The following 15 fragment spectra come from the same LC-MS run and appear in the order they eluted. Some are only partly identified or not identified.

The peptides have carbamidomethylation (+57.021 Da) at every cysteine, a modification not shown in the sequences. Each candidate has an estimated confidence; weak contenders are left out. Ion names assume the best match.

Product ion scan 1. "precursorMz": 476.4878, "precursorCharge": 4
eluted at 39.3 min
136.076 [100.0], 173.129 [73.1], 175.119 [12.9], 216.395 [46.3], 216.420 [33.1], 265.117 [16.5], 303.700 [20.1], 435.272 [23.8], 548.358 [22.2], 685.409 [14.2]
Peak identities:
| m/z | ion |
|---|---|
| 175.119 | y1 +R |
| 435.272 | y3 +IF |
| 548.358 | y4 +L |
| 685.409 | y5 +H |
Proposed sequence: KSGDDDERESVHLIFR
Confidence in the match: 90%
Alternative assignments: none

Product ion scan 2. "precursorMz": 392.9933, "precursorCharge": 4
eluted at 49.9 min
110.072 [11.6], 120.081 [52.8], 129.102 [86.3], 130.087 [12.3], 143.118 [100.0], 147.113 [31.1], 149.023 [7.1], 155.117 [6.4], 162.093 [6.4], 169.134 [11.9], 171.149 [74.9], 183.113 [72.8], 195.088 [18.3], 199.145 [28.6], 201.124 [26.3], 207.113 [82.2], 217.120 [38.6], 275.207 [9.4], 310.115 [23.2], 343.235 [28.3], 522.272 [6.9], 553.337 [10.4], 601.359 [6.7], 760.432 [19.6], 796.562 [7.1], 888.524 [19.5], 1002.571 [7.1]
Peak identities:
| m/z | ion |
|---|---|
| 147.113 | y1 +K |
| 275.207 | y2 +K |
| 760.432 | y6 |
| 888.524 | y7 +K |
| 1002.571 | y8 +N |
| 129.102 | y1-18 |
| 130.087 | y1-17 |
| 143.118 | a2 |
Proposed sequence: GIVVVVNKWDAIKK
Confidence in the match: 90%
Alternative assignments: none

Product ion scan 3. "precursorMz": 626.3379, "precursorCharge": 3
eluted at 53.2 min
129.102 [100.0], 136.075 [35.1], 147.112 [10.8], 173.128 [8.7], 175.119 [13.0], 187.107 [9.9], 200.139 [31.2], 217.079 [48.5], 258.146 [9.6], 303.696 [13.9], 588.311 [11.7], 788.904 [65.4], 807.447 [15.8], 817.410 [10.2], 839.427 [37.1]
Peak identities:
| m/z | ion |
|---|---|
| 175.119 | y1 +R |
| 788.904 | y12^2 |
| 839.427 | y13^2 +T |
| 200.139 | b2 +AK |
| 136.075 | Imm-Y |
Proposed sequence: AKTPEEFREQLPYIR
Confidence in the match: 60%
Alternative assignments: none

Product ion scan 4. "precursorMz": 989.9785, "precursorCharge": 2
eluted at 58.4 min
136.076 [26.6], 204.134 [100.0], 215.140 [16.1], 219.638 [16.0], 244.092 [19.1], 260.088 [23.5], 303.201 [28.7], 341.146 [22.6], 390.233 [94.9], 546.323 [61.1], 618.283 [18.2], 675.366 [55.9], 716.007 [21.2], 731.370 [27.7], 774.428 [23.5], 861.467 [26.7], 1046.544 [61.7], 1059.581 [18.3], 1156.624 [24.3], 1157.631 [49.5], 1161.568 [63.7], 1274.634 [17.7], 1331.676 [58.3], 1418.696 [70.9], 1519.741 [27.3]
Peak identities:
| m/z | ion |
|---|---|
| 204.134 | y2 +GK |
| 303.201 | y3 +V |
| 390.233 | y4 +S |
| 546.323 | y6 +GV |
| 675.366 | y7 +E |
| 774.428 | y8 +V |
| 861.467 | y9 +S |
| 1046.544 | y11 +GQ |
| 1161.568 | y12 +D |
| 1331.676 | y14 +GL |
| 1418.696 | y15 +S |
| 1519.741 | y16 +T |
| 260.088 | b3 +GDS |
| 341.146 | b4-18 |
Proposed sequence: GDSVTTSGLDGQSVEGVSVGK
Confidence in the match: 99%
Alternative assignments: none

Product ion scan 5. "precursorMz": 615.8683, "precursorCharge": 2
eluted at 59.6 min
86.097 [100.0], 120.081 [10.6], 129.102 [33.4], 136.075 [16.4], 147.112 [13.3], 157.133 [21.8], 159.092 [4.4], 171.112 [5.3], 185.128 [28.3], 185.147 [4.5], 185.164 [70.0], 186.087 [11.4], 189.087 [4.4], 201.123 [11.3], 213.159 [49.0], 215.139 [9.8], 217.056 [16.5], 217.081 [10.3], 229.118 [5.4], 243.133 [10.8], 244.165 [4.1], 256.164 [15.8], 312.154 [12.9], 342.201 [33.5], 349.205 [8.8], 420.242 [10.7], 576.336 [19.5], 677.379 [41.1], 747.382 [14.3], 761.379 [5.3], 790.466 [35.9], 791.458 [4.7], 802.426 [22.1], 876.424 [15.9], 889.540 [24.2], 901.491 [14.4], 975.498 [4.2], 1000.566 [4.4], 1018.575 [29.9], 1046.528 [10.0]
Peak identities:
| m/z | ion |
|---|---|
| 147.112 | y1 +K |
| 349.205 | y3 +TT |
| 420.242 | y4 +A |
| 576.336 | y6 +GV |
| 677.379 | y7 +T |
| 790.466 | y8 +I |
| 889.540 | y9 +V |
| 1018.575 | y10 +E |
| 213.159 | b2 +VL |
| 342.201 | b3 +E |
| 129.102 | y1-18 |
| 1000.566 | y10-18 |
| 185.164 | a2 |
| 171.112 | VA internal |
| 201.123 | EV-28 internal |
| 215.139 | IT internal |
| 229.118 | EV internal |
| 243.133 | LE internal |
| 86.097 | Imm-L/I |
Proposed sequence: VLEVITGVATTK
Confidence in the match: 99%
Alternative assignments: none

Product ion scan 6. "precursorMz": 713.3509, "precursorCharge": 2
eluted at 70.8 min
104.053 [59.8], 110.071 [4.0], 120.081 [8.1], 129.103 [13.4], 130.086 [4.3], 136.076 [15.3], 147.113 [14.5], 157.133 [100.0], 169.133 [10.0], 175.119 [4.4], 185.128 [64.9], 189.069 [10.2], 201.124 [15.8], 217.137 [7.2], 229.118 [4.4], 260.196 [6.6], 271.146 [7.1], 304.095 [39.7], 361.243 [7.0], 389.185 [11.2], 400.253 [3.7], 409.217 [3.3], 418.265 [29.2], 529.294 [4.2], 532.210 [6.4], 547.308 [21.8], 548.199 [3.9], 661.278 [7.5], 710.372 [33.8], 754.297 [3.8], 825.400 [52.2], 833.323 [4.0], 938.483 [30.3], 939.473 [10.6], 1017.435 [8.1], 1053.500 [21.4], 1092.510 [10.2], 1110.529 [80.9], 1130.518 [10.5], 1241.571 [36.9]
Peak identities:
| m/z | ion |
|---|---|
| 147.113 | y1 +K |
| 260.196 | y2 +I |
| 361.243 | y3 +T |
| 418.265 | y4 +G |
| 547.308 | y5 +E |
| 710.372 | y6 +Y |
| 825.400 | y7 +D |
| 938.483 | y8 +I |
| 1053.500 | y9 +D |
| 1110.529 | y10 +G |
| 1241.571 | y11 +M |
| 185.128 | b2 +AL |
| 129.103 | y1-18 |
| 130.086 | y1-17 |
| 400.253 | y4-18 |
| 529.294 | y5-18 |
| 1092.510 | y10-18 |
| 157.133 | a2 |
| 189.069 | MG internal |
| 201.124 | DI-28 internal |
| 229.118 | DI internal |
| 304.095 | MGD internal |
| 104.053 | Imm-M |
| 136.076 | Imm-Y |
Proposed sequence: ALMGDIDYEGTIK
Confidence in the match: 99%
Alternative assignments: none

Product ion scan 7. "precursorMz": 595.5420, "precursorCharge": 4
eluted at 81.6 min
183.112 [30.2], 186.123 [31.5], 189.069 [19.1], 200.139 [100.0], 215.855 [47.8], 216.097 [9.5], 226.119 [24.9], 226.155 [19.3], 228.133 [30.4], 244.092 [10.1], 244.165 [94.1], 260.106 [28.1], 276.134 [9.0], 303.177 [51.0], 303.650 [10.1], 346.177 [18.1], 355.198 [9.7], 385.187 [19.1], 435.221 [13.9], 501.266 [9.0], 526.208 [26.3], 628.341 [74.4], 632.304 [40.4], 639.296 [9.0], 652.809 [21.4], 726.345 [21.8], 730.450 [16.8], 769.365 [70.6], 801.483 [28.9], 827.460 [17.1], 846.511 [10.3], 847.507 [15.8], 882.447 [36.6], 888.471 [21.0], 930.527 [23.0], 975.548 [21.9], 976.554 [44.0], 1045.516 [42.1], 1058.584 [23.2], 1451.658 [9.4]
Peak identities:
| m/z | ion |
|---|---|
| 244.165 | y2 +PK |
| 501.266 | y4 +QE |
| 632.304 | y5 +M |
| 769.365 | y6 +H |
| 385.187 | y6^2 |
| 882.447 | y7 +L |
| 1045.516 | y8 +Y |
| 652.809 | y11^2 +GAM |
| 726.345 | y12^2 +F |
| 228.133 | b2 +NL |
| 226.155 | y2-18 |
| 355.198 | y3-18 |
| 200.139 | a2 |
| 216.097 | NE-28 internal |
| 244.092 | NE internal |
| 260.106 | MQ internal |
| 276.134 | FGA internal |
| 526.208 | HMQE internal |
Proposed sequence: NLNETDKIFGAMYLHMQEPK
Confidence in the match: 90%
Alternative assignments: none

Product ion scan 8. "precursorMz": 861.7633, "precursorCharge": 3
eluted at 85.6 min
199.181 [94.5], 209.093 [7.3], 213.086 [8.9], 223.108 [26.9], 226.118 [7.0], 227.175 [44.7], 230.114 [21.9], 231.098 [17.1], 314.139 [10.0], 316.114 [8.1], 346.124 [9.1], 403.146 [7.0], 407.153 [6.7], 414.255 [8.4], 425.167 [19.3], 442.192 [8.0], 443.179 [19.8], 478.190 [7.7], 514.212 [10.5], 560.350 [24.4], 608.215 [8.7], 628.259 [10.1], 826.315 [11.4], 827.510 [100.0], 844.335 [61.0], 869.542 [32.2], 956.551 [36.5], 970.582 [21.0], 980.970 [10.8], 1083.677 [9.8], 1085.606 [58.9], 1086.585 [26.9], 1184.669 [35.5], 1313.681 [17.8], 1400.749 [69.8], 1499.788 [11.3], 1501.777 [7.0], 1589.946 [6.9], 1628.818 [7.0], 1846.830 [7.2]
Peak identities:
| m/z | ion |
|---|---|
| 560.350 | y5 |
| 827.510 | y8 +PAV |
| 414.255 | y8^2 |
| 956.551 | y9 +E |
| 1085.606 | y10 +E |
| 1184.669 | y11 +V |
| 1313.681 | y12 +E |
| 1400.749 | y13 +S |
| 1499.788 | y14 +V |
| 1628.818 | y15 +E |
| 227.175 | b2 +II |
| 199.181 | a2 |
| 346.124 | TDE internal |
Proposed sequence: IISYFDTDEVSEVEEPAVASVKR
Confidence in the match: 90%
Alternative assignments: none

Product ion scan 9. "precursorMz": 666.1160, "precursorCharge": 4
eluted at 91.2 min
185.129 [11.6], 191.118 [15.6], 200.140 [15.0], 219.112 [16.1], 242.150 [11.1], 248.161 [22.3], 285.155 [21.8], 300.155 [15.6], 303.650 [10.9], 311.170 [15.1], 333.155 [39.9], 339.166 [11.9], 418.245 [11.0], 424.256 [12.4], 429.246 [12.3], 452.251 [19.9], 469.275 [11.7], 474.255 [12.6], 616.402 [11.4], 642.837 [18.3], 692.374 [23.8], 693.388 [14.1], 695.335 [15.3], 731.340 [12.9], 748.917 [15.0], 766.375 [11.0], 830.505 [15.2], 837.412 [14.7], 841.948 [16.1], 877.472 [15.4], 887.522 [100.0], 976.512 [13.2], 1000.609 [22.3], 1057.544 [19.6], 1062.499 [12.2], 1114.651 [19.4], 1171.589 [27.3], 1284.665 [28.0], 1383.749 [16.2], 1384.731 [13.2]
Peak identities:
| m/z | ion |
|---|---|
| 248.161 | y2 +TK |
| 474.255 | y4 +PE |
| 731.340 | y6 +PC |
| 1057.544 | y9 +GLR |
| 1171.589 | y10 +N |
| 1284.665 | y11 +I |
| 642.837 | y11^2 |
| 1383.749 | y12 +V |
| 692.374 | y12^2 |
| 748.917 | y13^2 +I |
| 841.948 | y15^2 +GE |
| 877.472 | y16^2 +A |
| 976.512 | y18^2 +PT |
| 185.129 | b2 +LA |
| 469.275 | b5 +NGL |
| 339.166 | b4-17 |
| 452.251 | b5-17 |
| 693.388 | b7-17 |
| 242.150 | LQ internal |
| 285.155 | NGL internal |
| 300.155 | GEI internal |
Proposed sequence: LANGLLQPTAGEIVINGLRPCPETK
Confidence in the match: 99%
Alternative assignments: none
Probable co-eluting peptide: FANIGDVIVASVK, 2+, precursor 666.88. Ions: b2 219.112, b3 333.155, y6 616.402, y9 887.522, y10 1000.609, y11 1114.651

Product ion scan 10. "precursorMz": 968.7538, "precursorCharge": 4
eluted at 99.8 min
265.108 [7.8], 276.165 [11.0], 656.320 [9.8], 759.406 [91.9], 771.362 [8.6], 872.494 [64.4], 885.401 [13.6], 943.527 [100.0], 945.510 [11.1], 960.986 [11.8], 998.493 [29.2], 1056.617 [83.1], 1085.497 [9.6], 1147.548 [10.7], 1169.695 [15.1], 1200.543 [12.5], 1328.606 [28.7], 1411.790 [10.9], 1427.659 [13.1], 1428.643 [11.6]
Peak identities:
| m/z | ion |
|---|---|
| 276.165 | y2 +TR |
| 759.406 | y6 |
| 872.494 | y7 +I |
| 943.527 | y8 +A |
| 1056.617 | y9 +L |
| 1169.695 | y10 +L |
| 1411.790 | y12 +NQ |
| 771.362 | b7 |
| 885.401 | b8 +N |
| 998.493 | b9 +L |
| 1200.543 | b11 +SD |
| 1328.606 | b12 +Q |
| 1427.659 | b13 +V |
Proposed sequence: KLDNNADNLSDQVSYQLEVANKNQLLAINQQLTR isolated at M+1
Confidence in the match: 90%
Alternative assignments: none

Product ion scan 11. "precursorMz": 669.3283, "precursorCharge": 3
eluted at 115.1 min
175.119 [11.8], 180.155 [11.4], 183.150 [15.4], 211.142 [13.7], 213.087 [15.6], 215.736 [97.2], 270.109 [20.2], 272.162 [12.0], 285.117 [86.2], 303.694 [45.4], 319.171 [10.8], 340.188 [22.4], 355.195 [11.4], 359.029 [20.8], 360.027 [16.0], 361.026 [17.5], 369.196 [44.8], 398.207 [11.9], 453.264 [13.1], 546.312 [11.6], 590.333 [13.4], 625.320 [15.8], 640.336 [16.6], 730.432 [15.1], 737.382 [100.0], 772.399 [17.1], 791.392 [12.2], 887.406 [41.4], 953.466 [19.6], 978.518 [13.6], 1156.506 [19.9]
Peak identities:
| m/z | ion |
|---|---|
| 285.117 | y2 +HE |
| 398.207 | y3 +L |
| 640.336 | y5 +LE |
| 737.382 | y6 +P |
| 369.196 | y6^2 |
| 625.320 | b5 |
| 772.399 | b6 +F |
| 887.406 | b7 +D |
| 1156.506 | b10 +PDG |
| 213.087 | DP internal |
| 270.109 | PDG internal |
| 340.188 | PLE internal |
| 590.333 | PLELH internal |
Proposed sequence: KMAFFFDPDGLPLELHE
Confidence in the match: 99%
Alternative assignments: none

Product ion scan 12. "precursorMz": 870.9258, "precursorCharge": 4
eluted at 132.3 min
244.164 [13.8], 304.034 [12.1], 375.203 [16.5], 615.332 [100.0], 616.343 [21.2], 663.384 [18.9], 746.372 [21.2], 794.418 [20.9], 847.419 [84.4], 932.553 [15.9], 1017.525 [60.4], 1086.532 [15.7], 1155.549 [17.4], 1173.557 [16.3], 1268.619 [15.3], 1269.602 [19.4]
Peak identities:
| m/z | ion |
|---|---|
| 615.332 | y5 |
| 746.372 | y6 +M |
| 847.419 | y7 +T |
| 1017.525 | y9 +GI |
| 663.384 | b6 |
| 794.418 | b7 +M |
| 1086.532 | b9 +YE |
| 1173.557 | b10 +S |
| 1155.549 | b10-18 |
| 1268.619 | b11-18 |
Proposed sequence: VLHALEMYESLQASIEEGDSNFGITMPEIEK
Confidence in the match: 90%
Alternative assignments: none

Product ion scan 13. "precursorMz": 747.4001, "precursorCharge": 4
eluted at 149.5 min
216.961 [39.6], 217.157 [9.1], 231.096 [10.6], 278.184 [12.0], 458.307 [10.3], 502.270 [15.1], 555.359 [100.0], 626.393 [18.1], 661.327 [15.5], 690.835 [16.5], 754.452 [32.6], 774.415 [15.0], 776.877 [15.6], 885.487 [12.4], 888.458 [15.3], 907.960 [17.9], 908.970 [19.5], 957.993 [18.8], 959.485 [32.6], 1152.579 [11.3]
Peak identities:
| m/z | ion |
|---|---|
| 957.993 | y16^2 |
| 661.327 | b5 |
| 774.415 | b6 +L |
| 888.458 | b7 +N |
| 959.485 | b8 +A |
Proposed sequence: REFDLLNALVENINQVMTREELLAR
Confidence in the match: 60%
Alternative assignments: none

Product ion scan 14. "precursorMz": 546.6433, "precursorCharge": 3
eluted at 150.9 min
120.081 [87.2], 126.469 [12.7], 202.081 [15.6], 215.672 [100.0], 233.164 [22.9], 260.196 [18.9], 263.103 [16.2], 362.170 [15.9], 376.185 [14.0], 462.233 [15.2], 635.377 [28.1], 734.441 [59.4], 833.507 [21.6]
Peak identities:
| m/z | ion |
|---|---|
| 260.196 | y2 +LK |
| 635.377 | y5 +DFL |
| 734.441 | y6 +V |
| 833.507 | y7 +V |
| 462.233 | b4 |
| 233.164 | a2 |
| 202.081 | SN internal |
| 263.103 | DF internal |
| 362.170 | VDF internal |
| 376.185 | DFL internal |
| 120.081 | Imm-F |
Proposed sequence: LFSNLTEVVDFLLK
Confidence in the match: 90%
Alternative assignments: none

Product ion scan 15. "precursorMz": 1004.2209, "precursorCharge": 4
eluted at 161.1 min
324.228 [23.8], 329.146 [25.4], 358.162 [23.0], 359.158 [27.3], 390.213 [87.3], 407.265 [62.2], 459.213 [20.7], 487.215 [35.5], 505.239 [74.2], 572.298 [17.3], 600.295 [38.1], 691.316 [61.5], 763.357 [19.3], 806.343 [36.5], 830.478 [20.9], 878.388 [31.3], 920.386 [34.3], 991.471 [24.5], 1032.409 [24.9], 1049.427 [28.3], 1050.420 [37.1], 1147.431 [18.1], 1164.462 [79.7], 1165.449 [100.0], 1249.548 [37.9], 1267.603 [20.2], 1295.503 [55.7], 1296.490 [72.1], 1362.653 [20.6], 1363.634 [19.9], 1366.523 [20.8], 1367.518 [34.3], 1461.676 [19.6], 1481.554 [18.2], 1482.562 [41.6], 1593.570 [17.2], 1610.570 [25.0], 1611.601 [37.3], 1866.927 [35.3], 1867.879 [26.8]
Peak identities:
| m/z | ion |
|---|---|
| 390.213 | y3 +GWK |
| 505.239 | y4 +D |
| 691.316 | y5 +W |
| 806.343 | y6 +D |
| 920.386 | y7 +N |
| 1049.427 | y8 +E |
| 1164.462 | y9 +D |
| 1295.503 | y10 +M |
| 1366.523 | y11 +A |
| 1481.554 | y12 +D |
| 359.158 | b4 |
| 487.215 | b5 +Q |
| 600.295 | b6 +I |
| 878.388 | b8 +DY |
| 991.471 | b9 +I |
| 1249.548 | b11 +EE |
| 1362.653 | b12 +L |
| 1866.927 | b16 |
| 1032.409 | y8-17 |
| 1147.431 | y9-17 |
| 1593.570 | y13-17 |
| 572.298 | a6 |
| 324.228 | PII internal |
| 329.146 | AEQ internal |
| 358.162 | IED internal |
| 1367.518 | y11 M+1 |
Proposed sequence: SAAEQIDYIEELVNKYPIITIEDAMDENDWDGWK
Confidence in the match: 98%
Alternative assignments: none

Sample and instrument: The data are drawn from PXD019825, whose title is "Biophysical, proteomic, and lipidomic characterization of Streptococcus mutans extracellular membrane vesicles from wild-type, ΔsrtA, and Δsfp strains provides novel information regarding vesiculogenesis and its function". The sample under study is from Streptococcus mutans serotype C. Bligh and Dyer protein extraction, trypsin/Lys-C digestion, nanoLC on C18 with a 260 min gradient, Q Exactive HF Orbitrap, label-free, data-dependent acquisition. The protein sample was treated with trypsin for digestion. Acquired on Q Exactive HF.